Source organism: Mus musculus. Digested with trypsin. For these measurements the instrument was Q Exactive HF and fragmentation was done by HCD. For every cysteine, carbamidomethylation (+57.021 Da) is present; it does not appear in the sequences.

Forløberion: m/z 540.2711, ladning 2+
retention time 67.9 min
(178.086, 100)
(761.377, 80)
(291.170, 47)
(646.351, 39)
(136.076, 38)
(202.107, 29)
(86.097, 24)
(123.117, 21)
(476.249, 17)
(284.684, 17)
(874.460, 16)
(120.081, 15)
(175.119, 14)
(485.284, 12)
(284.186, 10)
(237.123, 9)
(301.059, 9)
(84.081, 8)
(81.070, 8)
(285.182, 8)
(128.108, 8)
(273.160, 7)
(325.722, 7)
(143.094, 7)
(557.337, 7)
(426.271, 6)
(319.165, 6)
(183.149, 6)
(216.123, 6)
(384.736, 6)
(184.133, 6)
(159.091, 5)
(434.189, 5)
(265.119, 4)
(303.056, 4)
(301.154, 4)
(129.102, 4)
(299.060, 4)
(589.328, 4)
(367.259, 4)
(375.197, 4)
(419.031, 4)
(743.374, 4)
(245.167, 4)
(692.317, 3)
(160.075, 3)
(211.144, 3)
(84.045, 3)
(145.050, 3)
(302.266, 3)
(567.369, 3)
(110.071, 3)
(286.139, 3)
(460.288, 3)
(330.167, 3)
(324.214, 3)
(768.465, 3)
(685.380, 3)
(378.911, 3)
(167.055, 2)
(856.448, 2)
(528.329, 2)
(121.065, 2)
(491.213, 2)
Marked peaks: 84.05 -> E-H2O immonium, 86.10 -> L/I immonium, 136.08 -> Y immonium, 175.12 -> y1+, 178.09 -> a1+, 286.14 -> internal-LDG, 291.17 -> a2+, 301.15 -> b2-H2O+, 319.17 -> b2+, 375.20 -> y3+, 434.19 -> b3+, 476.25 -> y4+, 491.21 -> b4+, 589.33 -> y5+, 646.35 -> y6+, 743.37 -> y7-H2O+, 761.38 -> y7+, 856.45 -> y8-H2O+, 874.46 -> y8+
Sequence: [+42.0106]-YLDGLTAER
Reliability: 85%
Lower-ranked matches: another sequence or form, probability 15%
Chemical formula: C47H74N12O17
Monoisotopic mass: 1078.5295 Da
Matched intensity: 59%
Backbone bonds with an ion: 7 of 8
Protein: Keratin, type II cytoskeletal 2 epidermal (KRT2, P35908)
Location: 239-247
Species: Homo sapiens
Precursor neutral mass: 1078.528 Da
Order taken from the database: A7-E8